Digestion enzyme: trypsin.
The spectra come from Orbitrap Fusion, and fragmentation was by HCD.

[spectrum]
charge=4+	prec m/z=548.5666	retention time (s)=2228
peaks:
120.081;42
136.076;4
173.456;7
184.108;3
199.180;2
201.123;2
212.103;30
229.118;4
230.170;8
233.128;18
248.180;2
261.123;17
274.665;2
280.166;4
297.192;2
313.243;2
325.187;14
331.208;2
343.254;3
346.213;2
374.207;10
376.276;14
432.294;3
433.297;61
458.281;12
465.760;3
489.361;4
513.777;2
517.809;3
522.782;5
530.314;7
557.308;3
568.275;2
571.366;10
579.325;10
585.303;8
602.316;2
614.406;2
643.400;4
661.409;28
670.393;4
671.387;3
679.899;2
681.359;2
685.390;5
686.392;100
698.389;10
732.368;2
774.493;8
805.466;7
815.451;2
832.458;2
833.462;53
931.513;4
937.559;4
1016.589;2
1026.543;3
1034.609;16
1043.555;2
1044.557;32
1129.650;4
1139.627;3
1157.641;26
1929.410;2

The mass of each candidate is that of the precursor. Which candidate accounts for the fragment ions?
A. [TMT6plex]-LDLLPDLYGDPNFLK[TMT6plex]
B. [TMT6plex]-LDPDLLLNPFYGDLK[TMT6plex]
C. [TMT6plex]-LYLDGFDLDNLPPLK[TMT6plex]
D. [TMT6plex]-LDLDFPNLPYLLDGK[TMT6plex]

D ([TMT6plex]-LDLDFPNLPYLLDGK[TMT6plex]).

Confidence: secure
Fragment annotation: {"y1+": 376.276, "y2+": 433.297, "y3++": 274.665, "y4+": 661.409, "y4++": 331.208, "y5+": 774.493, "y6+": 937.559, "y7+": 1034.609, "y7++": 517.809, "y10++": 679.899, "b1+": 343.254, "b2+": 458.281, "b3+": 571.366, "b4+": 686.392, "b5+": 833.462, "b7+": 1044.557, "b8+": 1157.641, "y3-H2O+": 530.314, "y4-H2O+": 643.400, "y7-H2O+": 1016.589, "y10-NH3++": 671.387, "b5-H2O+": 815.451, "b7-H2O+": 1026.543, "b8-H2O+": 1139.627, "a5+": 805.466, "a8+": 1129.650, "int. PN-CO": 184.108, "int. DL-CO": 201.123, "int. PN": 212.103, "int. DL": 229.118, "int. PY-CO": 233.128, "int. PY": 261.123, "int. PNL": 325.187, "int. LPY": 374.207, "int. PNLPY": 585.303, "int. PYLLD": 602.316, "int. PNLPYL": 698.389, "immonium F": 120.081, "immonium Y": 136.076, "cleaved tag": 230.170}